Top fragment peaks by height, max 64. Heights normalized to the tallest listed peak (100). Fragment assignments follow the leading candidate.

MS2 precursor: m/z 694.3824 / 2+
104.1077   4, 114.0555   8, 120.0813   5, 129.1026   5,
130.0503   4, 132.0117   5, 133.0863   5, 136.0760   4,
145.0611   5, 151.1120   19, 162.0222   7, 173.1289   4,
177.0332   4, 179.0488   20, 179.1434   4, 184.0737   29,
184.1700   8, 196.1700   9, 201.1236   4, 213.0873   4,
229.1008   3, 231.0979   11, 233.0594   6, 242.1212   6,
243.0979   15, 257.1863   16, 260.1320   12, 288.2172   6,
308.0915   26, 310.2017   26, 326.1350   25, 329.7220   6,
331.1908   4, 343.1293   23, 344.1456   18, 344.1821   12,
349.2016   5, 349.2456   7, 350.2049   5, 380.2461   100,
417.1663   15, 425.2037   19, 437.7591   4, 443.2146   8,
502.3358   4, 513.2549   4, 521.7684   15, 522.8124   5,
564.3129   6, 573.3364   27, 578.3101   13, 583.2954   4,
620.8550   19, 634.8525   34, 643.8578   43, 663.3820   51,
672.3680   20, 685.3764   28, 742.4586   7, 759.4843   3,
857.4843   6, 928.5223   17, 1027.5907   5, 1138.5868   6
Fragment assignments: 502.3358 y4, 759.4843 y6 +TR, 380.2461 y6^2, 437.7591 y7^2 +D, 522.8124 y9^2 +VA, 573.3364 y10^2 +T, 114.0555 b1 +(+42.01)-A, 243.0979 b2 +E, 344.1456 b3 +T, 443.2146 b4 +V, 521.7684 b9^2, 578.3101 b10^2 +L, 634.8525 b11^2 +I, 742.4586 y6-17, 857.4843 y7-17, 928.5223 y8-17, 1027.5907 y9-17, 326.1350 b3-18, 425.2037 b4-18, 513.2549 b9-17^2, 1138.5868 b10-17, 685.3764 parent-18^2, 173.1289 internal TV-28, 201.1236 internal TV, 213.0873 internal ET-18, 231.0979 internal ET
Peptide: (+42.01)-AETVADTRRLIT (prob. 99%)
Mods: acetylation on the N-terminus | Mass error: +2.6 ppm | Matched intensity: 46% | Bond coverage: 10 of 11 | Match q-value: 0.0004 | Source protein: Sorting nexin-3 (Snx3, O70492) | Protein's organism: Mus musculus | Residues whose order the peaks leave open: T7-R8

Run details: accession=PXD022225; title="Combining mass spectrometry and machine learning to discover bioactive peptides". The analysed material came from Mus musculus. Enzyme: none (no digestion step). Peptide fragmentation: HCD.